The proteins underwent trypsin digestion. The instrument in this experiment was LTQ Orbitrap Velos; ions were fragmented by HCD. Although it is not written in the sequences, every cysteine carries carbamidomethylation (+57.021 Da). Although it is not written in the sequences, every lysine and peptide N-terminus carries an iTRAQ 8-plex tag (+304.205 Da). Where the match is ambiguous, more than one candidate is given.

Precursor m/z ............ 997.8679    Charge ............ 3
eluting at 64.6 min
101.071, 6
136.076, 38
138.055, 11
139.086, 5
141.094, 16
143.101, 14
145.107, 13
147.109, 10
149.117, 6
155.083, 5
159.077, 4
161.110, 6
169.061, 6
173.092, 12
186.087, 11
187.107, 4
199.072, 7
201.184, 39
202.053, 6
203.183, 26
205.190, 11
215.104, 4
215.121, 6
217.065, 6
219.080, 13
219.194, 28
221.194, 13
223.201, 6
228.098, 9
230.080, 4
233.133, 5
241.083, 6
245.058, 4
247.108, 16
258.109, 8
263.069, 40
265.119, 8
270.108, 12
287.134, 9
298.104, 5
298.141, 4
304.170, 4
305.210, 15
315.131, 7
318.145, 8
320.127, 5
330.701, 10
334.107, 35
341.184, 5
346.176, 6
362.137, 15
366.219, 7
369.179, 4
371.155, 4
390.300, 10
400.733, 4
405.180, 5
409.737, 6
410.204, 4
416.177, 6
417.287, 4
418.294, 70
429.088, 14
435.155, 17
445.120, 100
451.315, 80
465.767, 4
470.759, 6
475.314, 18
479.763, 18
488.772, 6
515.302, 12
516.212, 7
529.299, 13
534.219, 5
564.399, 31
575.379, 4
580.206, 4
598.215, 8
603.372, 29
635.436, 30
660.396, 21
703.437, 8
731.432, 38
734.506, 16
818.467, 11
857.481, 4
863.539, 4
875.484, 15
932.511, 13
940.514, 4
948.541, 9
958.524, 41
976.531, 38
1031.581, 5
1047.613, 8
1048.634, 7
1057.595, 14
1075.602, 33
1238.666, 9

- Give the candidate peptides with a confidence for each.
  * IGQGASGTVYTAM[+15.9949]DVATGQEVAIK [0.99]

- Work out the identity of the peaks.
  101.071: imm. Q; 136.076: imm. Y; 155.083: TA-H2O internal; 159.077: AS internal; 173.092: TA internal; 186.087: GQ internal; 187.107: DV-CO internal; 215.104: DV internal; 219.080: AM[+15.9949] internal; 247.108: YT-H2O internal; 258.109: QE internal; 263.069: M[+15.9949]D internal; 265.119: YT internal; 287.134: TGQ internal; 305.210: cleaved tag; 315.131: GQE internal; 320.127: TAM[+15.9949] internal; 334.107: AM[+15.9949]D internal; 362.137: M[+15.9949]DV internal; 390.300: a1; 416.177: TGQE internal; 418.294: b1; 435.155: TAM[+15.9949]D internal; 451.315: y1; 475.314: b2; 564.399: y2; 575.379: a3; 603.372: b3; 635.436: y3; 660.396: b4; 703.437: a5; 731.432: b5; 734.506: y4; 818.467: b6; 857.481: b7-H2O; 863.539: y5; 875.484: b7; 948.541: a8; 958.524: b8-H2O; 976.531: b8; 1047.613: a9; 1048.634: y7; 1057.595: b9-H2O; 1075.602: b9; 1238.666: b10

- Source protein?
  Serine/threonine-protein kinase PAK 1 (Pak1, P35465, Rattus norvegicus), residues 275 to 298.

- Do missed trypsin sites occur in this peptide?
  None were missed.

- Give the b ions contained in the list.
  b1, b2, b3, b4, b5, b6, b7, b8, b9 and b10.

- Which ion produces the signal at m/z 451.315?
  The annotation at m/z 451.315 is y1, which stands for the last residue (K), charge 1+.